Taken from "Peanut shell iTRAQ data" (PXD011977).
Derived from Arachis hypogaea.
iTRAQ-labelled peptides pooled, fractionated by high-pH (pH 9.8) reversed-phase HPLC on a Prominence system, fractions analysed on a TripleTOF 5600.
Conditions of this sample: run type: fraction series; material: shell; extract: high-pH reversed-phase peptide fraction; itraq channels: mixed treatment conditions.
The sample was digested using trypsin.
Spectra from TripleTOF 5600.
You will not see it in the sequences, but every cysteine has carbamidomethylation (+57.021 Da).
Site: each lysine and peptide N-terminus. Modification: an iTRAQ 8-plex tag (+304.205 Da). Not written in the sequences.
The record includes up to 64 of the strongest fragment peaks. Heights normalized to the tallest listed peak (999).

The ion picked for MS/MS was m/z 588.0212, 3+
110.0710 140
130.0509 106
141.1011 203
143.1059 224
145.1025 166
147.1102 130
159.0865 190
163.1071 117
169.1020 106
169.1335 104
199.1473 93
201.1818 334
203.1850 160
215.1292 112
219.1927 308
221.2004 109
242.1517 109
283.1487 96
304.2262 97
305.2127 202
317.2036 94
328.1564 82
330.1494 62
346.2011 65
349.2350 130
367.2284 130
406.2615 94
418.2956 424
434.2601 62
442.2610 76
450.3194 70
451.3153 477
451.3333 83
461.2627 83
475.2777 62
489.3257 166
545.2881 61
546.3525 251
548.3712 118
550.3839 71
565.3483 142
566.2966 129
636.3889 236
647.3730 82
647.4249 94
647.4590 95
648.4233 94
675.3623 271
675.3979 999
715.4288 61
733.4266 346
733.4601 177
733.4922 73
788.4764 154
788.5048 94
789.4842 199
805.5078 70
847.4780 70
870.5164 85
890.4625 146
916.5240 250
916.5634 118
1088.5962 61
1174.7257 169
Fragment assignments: y_1 +K at 451.32; y_2 +N at 565.35; y_3 +A at 636.39; y_4 +P at 733.46; y_4++ at 367.23; b_1 +I at 418.30; b_2 +A at 489.33; b_3 +G at 546.35; b_4 +E at 675.40; b_5 +I at 788.48; b_6 +Q at 916.52; cleaved tag at 305.21
Potential peptides: {"IAGEIQLPANK": "firm"}
Modifications: only the fixed ones
Monoisotopic mass: 1761.0610 Da
Bonds covered: 10 of 10
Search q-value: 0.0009
Residues whose order the peaks leave open: none